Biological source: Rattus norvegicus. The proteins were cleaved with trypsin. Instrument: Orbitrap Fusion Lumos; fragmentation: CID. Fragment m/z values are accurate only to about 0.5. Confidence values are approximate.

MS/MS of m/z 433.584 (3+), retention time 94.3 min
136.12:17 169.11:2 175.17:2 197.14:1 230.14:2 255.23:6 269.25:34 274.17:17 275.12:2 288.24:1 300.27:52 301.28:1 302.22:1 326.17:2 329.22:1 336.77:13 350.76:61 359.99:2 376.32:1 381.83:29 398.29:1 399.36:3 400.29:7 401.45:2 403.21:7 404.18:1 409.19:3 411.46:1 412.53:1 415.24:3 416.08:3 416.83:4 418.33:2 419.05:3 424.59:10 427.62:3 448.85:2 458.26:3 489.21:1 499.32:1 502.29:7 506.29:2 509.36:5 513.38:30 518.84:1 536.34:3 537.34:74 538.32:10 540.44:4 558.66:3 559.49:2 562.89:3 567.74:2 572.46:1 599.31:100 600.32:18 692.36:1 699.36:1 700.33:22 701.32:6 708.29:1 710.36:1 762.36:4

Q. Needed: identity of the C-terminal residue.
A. Arginine (R)

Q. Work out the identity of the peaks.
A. 274.17 [y2 +VR], 403.21 [y3 +E], 502.29 [y4 +V], 599.31 [y5 +P], 300.27 [y5^2], 762.36 [y6 +Y], 381.83 [y6^2], 400.29 [b2 +[+229.1629]-VA], 537.34 [b3 +H], 269.25 [b3^2], 700.33 [b4 +Y], 350.76 [b4^2], 399.36 [b5^2 +P], 448.85 [b6^2 +V], 513.38 [b7^2 +E], 562.89 [b8^2 +V], 509.36 [a3], 136.12 [Y immonium], 401.45 [b2 M+1], 404.18 [y3 M+1], 538.32 [b3 M+1], 600.32 [y5 M+1], 701.32 [b4 M+1]

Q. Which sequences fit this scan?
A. {"[+229.1629]-VAHYPVEVR": "firm, 99%"}

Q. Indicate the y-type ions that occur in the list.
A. y2, y3, y4, y5 and y6.